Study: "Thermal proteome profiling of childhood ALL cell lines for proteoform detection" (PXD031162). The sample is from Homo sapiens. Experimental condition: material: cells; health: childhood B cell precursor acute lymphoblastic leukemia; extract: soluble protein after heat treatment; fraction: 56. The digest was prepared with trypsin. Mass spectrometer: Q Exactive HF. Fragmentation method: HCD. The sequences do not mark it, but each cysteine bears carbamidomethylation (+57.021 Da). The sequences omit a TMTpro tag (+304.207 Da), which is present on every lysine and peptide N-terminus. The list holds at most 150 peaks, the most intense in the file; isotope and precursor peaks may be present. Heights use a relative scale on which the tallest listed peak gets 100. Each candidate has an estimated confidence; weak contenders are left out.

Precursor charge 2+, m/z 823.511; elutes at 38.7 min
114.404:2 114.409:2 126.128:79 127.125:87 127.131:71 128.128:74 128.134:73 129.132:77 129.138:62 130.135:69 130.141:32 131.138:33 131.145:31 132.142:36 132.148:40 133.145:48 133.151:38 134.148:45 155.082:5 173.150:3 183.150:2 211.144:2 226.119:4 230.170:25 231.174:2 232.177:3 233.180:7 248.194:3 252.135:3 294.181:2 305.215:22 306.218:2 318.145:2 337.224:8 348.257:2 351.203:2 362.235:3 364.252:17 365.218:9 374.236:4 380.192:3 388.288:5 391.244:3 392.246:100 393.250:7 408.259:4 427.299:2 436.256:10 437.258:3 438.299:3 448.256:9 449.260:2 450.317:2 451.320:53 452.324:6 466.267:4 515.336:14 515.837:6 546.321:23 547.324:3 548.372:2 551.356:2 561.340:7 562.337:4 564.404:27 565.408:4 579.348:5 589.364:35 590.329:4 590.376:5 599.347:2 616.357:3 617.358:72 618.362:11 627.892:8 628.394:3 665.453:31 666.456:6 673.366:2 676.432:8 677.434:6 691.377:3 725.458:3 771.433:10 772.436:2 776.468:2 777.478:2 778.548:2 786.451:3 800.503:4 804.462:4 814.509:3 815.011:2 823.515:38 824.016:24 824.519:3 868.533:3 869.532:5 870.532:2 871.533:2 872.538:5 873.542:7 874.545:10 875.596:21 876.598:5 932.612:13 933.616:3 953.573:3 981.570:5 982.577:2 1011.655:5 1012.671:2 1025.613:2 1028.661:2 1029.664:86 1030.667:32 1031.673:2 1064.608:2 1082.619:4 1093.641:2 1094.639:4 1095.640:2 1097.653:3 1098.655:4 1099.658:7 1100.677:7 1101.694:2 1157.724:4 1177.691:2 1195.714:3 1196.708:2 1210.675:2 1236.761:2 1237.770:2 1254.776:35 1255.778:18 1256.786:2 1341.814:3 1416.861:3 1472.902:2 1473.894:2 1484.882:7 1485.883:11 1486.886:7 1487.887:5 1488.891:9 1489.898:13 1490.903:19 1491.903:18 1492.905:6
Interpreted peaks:
mz,ion
451.32,y1 +K
564.40,y2 +L
665.45,y3 +T
875.60,y5 +PL
438.30,y5++
932.61,y6 +G
1029.66,y7 +P
515.34,y7++
1157.72,y9 +GA
1254.78,y10 +P
627.89,y10++
392.25,b1 +S
546.32,b3 +PG
617.36,b4 +A
771.43,b6 +PG
981.57,b8 +PL
1082.62,b9 +T
1011.66,y7-H2O
1236.76,y10-H2O
599.35,b4-H2O
1064.61,b9-H2O
1177.69,b10-H2O
364.25,a1
589.36,a4
953.57,a8
814.51,precursor-H2O++
823.52,precursor++
155.08,PG internal
183.15,PL-CO internal
211.14,PL internal
226.12,PGA internal
252.14,PGP internal
365.22,PGPL internal
380.19,PGAPG internal
466.27,PGPLT internal
579.35,PGPLTL internal
305.22,intact tag
126.13,reporter
127.13,reporter
127.13,reporter
128.13,reporter
128.13,reporter
129.13,reporter
129.14,reporter
130.14,reporter
130.14,reporter
131.14,reporter
131.15,reporter
132.14,reporter
132.15,reporter
133.15,reporter
133.15,reporter
134.15,reporter
306.22,intact tag isotope
393.25,b1 isotope
452.32,y1 isotope
515.84,y7++ isotope
547.32,b3 isotope
565.41,y2 isotope
618.36,b4 isotope
628.39,y10++ isotope
666.46,y3 isotope
772.44,b6 isotope
815.01,precursor-H2O++ isotope
824.02,precursor++ isotope
824.52,precursor++ 2nd isotope
876.60,y5 isotope
933.62,y6 isotope
982.58,b8 isotope
1030.67,y7 isotope
1031.67,y7 2nd isotope
1237.77,y10-H2O isotope
1255.78,y10 isotope
1256.79,y10 2nd isotope
Match: SPGAPGPLTLK (0.99)
Modifications: only the fixed ones
Chemical formula: C63[13C]14H130N14[15N]4O20
Calculated mass: 1645.0060 Da
Explained intensity: 83%
Backbone bonds with an ion: 9 of 10
Protein: Zyxin (ZYX, Q15942)
Protein's organism: Homo sapiens
Order not shown by the fragments: P7-L8